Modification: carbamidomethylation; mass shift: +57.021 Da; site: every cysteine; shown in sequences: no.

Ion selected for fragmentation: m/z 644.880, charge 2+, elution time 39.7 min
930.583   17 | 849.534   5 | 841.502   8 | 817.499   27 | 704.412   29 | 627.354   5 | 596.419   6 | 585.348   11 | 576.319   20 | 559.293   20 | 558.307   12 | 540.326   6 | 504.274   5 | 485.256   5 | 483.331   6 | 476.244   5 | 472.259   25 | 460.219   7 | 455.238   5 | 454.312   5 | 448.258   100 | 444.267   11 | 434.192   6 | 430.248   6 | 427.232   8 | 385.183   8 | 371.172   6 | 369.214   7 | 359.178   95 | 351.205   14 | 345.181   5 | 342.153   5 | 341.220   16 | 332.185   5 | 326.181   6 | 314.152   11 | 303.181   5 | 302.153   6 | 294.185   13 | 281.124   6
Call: MNLLLKQPGFK
Chance of being right: 0.99
Modified residues: none; Molecular formula: C60H101N15O14S; Calculated monoisotopic mass: 1287.7373 Da; Intensity explained: 77%; Backbone bonds with an ion: 7 of 10; Neutral mass: 1287.745 Da; Residues whose order the peaks leave open: M1-L3, F10-K11
Ions assigned: 294.185 is y2+ | 351.205 is y3+ | 448.258 is y4+ | 576.319 is y5+ | 704.412 is y6+ | 817.499 is y7+ | 930.583 is y8+ | 359.178 is b3+ | 472.259 is b4+ | 585.348 is b5+ | 841.502 is b7+ | 430.248 is y4-H2O+ | 559.293 is y5-NH3+ | 342.153 is b3-NH3+ | 455.238 is b4-NH3+ | 444.267 is a4+ | 302.153 is int PGF | 341.220 is int NLL | 483.331 is int LLKQ

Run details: The analysed material came from Hordeum vulgare. Recorded for this sample: strain: Morex. The digesting enzyme was trypsin. Measurements were performed with maXis as the instrument.